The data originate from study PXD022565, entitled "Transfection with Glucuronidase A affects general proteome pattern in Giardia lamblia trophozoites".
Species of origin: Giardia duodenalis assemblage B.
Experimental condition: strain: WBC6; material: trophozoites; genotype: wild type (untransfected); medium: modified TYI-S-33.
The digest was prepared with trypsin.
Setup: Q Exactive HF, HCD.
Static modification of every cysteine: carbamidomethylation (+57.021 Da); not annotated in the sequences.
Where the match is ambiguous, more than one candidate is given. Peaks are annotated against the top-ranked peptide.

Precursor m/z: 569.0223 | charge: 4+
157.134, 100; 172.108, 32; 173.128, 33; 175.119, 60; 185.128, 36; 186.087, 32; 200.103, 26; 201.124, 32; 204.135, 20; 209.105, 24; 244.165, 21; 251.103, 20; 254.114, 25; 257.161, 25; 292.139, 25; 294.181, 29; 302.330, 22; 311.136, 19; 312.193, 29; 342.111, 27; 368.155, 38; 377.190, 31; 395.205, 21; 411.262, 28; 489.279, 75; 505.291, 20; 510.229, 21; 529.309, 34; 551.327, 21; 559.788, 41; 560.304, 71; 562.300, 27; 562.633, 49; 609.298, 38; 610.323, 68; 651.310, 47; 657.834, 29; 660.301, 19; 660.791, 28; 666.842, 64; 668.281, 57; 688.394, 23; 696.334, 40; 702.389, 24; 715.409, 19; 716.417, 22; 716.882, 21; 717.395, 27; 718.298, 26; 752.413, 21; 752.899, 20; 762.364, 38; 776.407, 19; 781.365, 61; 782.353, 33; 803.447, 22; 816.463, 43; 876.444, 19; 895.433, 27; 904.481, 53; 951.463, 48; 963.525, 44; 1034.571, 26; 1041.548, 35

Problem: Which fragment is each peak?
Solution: y1 +R at 175.119; y4 +SNI at 489.279; y6 +NV at 702.389; y8 +TT at 904.481; y9 +H at 1041.548; y12^2 +PGH at 666.842; b2 +AI at 185.128; b6 at 668.281; b7 +L at 781.365; y12-H2O^2 at 657.834; a2 at 157.134; int. PGH at 292.139

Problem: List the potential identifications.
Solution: AIAHDCLCPGHHTTNVSNIR
How sure: 0.99
Competing matches: none in contention
Probably mixed in: QAAGGVGQAFGAKPTSAGK, 3+, precursor 568.30. Ions: b2 at 200.103; y2 at 204.135; y6 at 560.304; y7 at 688.394; y9 at 816.463; y10 at 963.525